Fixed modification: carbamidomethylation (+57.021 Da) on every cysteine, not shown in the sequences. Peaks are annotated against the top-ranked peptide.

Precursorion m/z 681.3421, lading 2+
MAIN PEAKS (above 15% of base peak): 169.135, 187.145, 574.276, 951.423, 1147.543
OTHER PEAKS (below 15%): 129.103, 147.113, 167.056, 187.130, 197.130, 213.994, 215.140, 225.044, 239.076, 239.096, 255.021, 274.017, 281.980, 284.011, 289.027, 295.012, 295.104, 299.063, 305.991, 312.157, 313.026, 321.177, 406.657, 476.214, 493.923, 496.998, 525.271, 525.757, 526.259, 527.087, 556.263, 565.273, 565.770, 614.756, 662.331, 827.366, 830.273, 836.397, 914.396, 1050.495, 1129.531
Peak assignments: y1 +K 147.113, y3 +SS 321.177, y5 +GF 525.271, y6 +H 662.331, y8 +SS 836.397, y9 +D 951.423, y9^2 476.214, y10 +V 1050.495, y11 +P 1147.543, y11^2 574.276, b2 +TL 215.140, y1-18 129.103, y11-18 1129.531, y11-18^2 565.273, y11-17^2 565.770, b2-18 197.130, a2 187.145, int(PVD) 312.157
ID: TLPVDSSHGFSSK
Confidence: confident, 99%
Modifications: none
Chemical formula: C59H92N16O21
Order taken from the database: T1-L2, G9-F10

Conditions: Species: Homo sapiens. The protease used was trypsin. Fragmentation was done with HCD.